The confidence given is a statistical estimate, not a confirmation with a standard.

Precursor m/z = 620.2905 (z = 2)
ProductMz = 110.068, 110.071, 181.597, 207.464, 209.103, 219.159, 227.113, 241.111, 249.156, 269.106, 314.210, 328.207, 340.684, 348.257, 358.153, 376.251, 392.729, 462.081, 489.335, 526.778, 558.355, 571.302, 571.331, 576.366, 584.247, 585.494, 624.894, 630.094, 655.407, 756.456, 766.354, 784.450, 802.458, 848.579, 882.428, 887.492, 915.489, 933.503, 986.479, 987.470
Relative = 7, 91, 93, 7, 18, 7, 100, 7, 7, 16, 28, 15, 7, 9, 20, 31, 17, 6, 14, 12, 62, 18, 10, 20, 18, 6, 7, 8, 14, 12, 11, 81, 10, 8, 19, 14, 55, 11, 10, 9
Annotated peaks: 227.113 [y2] | 358.153 [y3] | 584.247 [y5] | 376.251 [b1] | 489.335 [b2] | 882.428 [b5] | 209.103 [y2-H2O] | 766.354 [y7-H3PO4] | 558.355 [b3-H3PO4] | 655.407 [b4-H3PO4] | 784.450 [b5-H3PO4] | 915.489 [b6-H3PO4] | 526.778 [b7-H3PO4^2] | 348.257 [a1] | 571.302 [precursor-H3PO4^2] | 241.111 [internal MH-CO] | 269.106 [internal MH] | 110.071 [imm H]
Proposed sequence: (+304.21)-ALS(+79.97)PEMHA
Confidence: 99%
Lower-ranked matches: none
Calculated monoisotopic mass: 1238.5691 Da
Precursor mass error: -2.2 ppm
Explained intensity: 65%
Backbone bonds with an ion: 5 of 7
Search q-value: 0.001
Source protein: Sorbin and SH3 domain containing 1 (Sorbs1, A0A5F8MPJ2)
Protein positions: 880-887
Organism: Mus musculus
Termini: one end was not made by the enzyme
Stretches of unproven order: P4-E5, H7-A8

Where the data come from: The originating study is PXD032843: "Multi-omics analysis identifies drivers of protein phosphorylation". Species: Mus musculus. Sample details: strain: Collaborative Cross strains (mixed in multiplex); material: heart; treatment: fasted 6 hours; extract: Fe-NTA phosphopeptide enrichment; multiplexed samples: male and female mice of 58 Collaborative Cross strains plus pooled reference. Peptides were produced with trypsin as the protease. Ion dissociation was performed by HCD.